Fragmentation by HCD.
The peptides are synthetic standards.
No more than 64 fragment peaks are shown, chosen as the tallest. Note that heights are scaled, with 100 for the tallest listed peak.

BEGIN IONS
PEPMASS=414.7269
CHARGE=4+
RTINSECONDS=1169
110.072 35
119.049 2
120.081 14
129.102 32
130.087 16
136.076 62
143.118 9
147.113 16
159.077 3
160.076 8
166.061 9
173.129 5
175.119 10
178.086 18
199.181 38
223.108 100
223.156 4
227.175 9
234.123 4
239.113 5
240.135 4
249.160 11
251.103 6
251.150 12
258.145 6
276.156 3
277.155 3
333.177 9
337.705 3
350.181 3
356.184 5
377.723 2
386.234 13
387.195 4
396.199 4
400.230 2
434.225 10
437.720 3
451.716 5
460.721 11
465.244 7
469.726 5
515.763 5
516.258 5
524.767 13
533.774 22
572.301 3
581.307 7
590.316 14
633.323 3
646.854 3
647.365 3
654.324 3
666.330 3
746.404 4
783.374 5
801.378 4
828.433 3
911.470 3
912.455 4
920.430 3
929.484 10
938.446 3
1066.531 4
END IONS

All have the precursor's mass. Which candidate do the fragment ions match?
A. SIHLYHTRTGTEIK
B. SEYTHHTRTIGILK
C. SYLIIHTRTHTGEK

C - SYLIIHTRTHTGEK.

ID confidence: 0.99
Peak identities: 110.072 = imm. H, 129.102 = y1-H2O, 130.087 = y1-NH3, 136.076 = imm. Y, 147.113 = y1, 159.077 = TG internal, 199.181 = LI-CO internal, 223.108 = a2, 223.156 = IH-CO internal, 227.175 = LI internal, 239.113 = HT internal, 249.160 = YL-CO internal, 251.103 = b2, 251.150 = IH internal, 258.145 = y2-H2O, 276.156 = y2, 277.155 = YL internal, 333.177 = y3, 356.184 = y9³⁺, 434.225 = y4, 465.244 = y8²⁺, 524.767 = y9-H2O²⁺, 533.774 = y9²⁺, 581.307 = y10-H2O²⁺, 590.316 = y10²⁺, 646.854 = y11²⁺, 654.324 = y6-H2O, 828.433 = y7, 911.470 = y8-H2O, 912.455 = y8-NH3, 929.484 = y8, 1066.531 = y9